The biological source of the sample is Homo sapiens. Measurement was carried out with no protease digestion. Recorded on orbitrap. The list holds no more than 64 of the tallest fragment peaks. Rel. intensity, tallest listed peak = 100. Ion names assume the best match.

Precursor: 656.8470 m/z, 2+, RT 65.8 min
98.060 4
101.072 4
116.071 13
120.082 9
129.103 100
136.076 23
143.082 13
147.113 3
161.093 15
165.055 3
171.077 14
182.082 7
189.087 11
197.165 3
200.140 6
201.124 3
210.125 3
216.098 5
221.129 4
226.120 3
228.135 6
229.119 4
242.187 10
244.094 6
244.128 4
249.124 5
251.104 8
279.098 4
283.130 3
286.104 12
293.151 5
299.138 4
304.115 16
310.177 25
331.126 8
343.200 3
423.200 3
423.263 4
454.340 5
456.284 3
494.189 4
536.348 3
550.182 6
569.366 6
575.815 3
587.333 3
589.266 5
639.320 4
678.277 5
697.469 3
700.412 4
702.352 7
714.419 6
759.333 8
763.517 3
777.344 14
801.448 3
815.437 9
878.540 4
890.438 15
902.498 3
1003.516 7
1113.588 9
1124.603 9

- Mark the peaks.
  182.082: y1+ +Y; 310.177: y2+ +K; 423.263: y3+ +L; 536.348: y4+ +L; 763.517: y6+ +KV; 878.540: y7+ +D; 1124.603: y9+ +DM; 189.087: b2+ +ST; 304.115: b3+ +D; 550.182: b5+ +MD; 678.277: b6+ +K; 777.344: b7+ +V; 890.438: b8+ +L; 1003.516: b9+ +L; 293.151: y2-NH3+; 171.077: b2-H2O+; 286.104: b3-H2O+; 331.126: b6-NH3++; 759.333: b7-H2O+; 1113.588: b10-H2O+; 161.093: a2+; 242.187: LK internal; 244.128: DK internal; 343.200: DKV internal; 454.340: KVLL internal; 456.284: DKVL internal; 136.076: immonium Y

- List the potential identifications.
  STDMDKVLLKY, almost certain, 99%

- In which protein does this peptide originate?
  Myocyte-specific enhancer factor 2A (MEF2A, Q02078), residues 59 to 69 (shared; other genes: 2).

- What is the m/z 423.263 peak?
  m/z 423.263 is due to y3+, that is, the last 3 residues (LKY), charge 1+.

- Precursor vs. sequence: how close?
  The mass error is +3.8 ppm, as the calculated m/z is 656.8445.